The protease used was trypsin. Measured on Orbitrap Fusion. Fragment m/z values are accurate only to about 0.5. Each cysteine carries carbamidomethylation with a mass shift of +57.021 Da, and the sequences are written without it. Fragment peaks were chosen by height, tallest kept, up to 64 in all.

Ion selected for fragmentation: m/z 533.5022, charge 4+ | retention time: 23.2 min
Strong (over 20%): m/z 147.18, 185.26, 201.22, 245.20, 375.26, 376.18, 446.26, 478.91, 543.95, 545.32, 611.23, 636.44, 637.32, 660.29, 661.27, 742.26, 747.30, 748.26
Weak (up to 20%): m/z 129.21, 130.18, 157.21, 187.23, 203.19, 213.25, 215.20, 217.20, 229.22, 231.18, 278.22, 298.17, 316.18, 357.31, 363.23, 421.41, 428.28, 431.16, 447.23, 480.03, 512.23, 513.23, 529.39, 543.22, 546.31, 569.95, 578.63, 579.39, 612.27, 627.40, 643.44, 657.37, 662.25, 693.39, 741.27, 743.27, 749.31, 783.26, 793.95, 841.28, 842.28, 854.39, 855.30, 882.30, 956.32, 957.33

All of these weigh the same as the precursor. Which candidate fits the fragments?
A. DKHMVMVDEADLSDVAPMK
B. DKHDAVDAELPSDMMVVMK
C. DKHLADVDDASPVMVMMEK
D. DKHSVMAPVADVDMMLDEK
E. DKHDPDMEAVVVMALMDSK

A (DKHMVMVDEADLSDVAPMK).

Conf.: almost certain
Ion assignments: 147.18 y1; 278.22 y2; 375.26 y3; 446.26 y4; 545.32 y5; 660.29 y6; 747.30 y7; 512.23 b4; 611.23 b5; 742.26 b6; 841.28 b7; 421.41 b7 2+; 956.32 b8; 478.91 b8 2+; 543.22 b9 2+; 578.63 b10 2+; 636.44 b11 2+; 793.95 b14 2+; 363.23 b3-H2O; 569.95 b10-H2O 2+; 627.40 b11-H2O 2+; 376.18 y3 isotope; 447.23 y4 isotope; 546.31 y5 isotope; 612.27 b5 isotope; 661.27 y6 isotope; 743.27 b6 isotope; 748.26 y7 isotope; 957.33 b8 isotope